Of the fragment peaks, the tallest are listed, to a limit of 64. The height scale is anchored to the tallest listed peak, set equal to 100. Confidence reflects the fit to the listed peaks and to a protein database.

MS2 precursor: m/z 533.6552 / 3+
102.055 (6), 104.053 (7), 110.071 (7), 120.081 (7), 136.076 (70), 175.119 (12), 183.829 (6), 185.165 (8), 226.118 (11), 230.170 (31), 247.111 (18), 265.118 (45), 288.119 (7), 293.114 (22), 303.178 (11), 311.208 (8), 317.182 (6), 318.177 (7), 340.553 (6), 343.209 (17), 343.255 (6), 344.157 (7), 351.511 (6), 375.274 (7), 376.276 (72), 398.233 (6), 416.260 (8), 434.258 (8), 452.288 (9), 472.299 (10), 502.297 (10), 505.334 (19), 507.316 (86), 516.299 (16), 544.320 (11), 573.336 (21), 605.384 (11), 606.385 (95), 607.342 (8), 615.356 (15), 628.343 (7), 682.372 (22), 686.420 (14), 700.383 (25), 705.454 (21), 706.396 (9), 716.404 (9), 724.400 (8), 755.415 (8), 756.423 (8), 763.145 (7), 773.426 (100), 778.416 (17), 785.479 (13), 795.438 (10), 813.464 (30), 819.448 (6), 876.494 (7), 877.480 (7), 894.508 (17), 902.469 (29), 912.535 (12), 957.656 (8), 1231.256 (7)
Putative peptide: LGPALATGNVVVMK(tmt) (90%)
Mods: a TMT 6/10/11-plex tag on K14; Error: +0.6 ppm; Source protein: Aldehyde dehydrogenase domain-containing protein (ALDH2, A0ABI8ADG5); Position in protein: 196-209; Protein's organism: Felis catus; Neutral mass: 1597.944 Da; Order not fixed by the main ion series: L1-L5, A6-N9
Peaks accounted for: 104.053 -> Imm-M, 226.118 -> GPA internal, 230.170 -> intact tag, 344.157 -> ATGN internal, 376.276 -> y1, 452.288 -> b5, 507.316 -> y2, 606.385 -> y3, 705.454 -> y4, 778.416 -> b9-NH3, 795.438 -> b9, 876.494 -> b10-H2O, 877.480 -> b10-NH3, 894.508 -> b10

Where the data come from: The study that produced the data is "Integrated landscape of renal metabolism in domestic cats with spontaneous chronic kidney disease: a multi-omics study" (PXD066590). The sample derives from Felis catus. Experimental condition: material: kidney medulla. The proteins were cleaved with trypsin. The mass spectrometer used for acquisition was Orbitrap Fusion Lumos.